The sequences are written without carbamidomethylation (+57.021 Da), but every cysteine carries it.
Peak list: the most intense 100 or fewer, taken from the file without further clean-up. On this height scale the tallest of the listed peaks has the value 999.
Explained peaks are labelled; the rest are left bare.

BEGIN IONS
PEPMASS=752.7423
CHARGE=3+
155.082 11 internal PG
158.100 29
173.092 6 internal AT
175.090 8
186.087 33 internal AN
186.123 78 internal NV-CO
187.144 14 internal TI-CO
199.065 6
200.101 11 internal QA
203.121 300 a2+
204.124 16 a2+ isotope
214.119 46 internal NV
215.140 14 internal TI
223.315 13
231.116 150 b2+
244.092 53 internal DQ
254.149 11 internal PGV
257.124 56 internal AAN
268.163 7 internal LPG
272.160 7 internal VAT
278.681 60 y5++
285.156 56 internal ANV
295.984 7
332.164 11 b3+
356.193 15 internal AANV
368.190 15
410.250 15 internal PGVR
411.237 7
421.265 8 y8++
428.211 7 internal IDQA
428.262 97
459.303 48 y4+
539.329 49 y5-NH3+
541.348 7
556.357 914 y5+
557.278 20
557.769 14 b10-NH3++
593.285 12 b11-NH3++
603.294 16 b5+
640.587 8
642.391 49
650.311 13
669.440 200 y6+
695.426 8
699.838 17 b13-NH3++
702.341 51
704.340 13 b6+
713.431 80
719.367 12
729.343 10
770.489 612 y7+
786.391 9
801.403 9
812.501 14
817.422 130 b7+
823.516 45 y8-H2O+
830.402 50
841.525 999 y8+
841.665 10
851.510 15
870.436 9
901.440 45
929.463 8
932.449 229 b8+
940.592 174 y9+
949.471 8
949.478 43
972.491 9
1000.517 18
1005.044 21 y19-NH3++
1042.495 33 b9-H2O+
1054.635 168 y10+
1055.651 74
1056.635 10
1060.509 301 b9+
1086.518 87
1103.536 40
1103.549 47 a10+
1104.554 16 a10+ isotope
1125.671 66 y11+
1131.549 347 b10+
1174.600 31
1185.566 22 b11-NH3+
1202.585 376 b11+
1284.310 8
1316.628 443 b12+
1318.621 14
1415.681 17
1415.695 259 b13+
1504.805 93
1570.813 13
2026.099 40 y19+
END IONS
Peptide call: MVTDRTIDQAANVATLPGVRK (99%)
PTMs: none
Theoretical neutral mass: 2255.2056 Da
Explained intensity: 86%
From protein: tRNA-splicing ligase RtcB (rtcB, A0A060HJR9)
Protein positions: 46-66
Taxon: Nitrososphaera viennensis
Precursor neutral mass: 2255.205 Da
Order taken from the database: M1-V2, D4-R5, G18-K21

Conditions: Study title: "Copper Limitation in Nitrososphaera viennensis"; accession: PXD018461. The material is from Nitrososphaera viennensis EN76. Digestion of the proteins employed trypsin. The instrument was Q Exactive Plus. These are deconvoluted peaks, so an ion of higher charge, the precursor included, can appear at its 1+ m/z.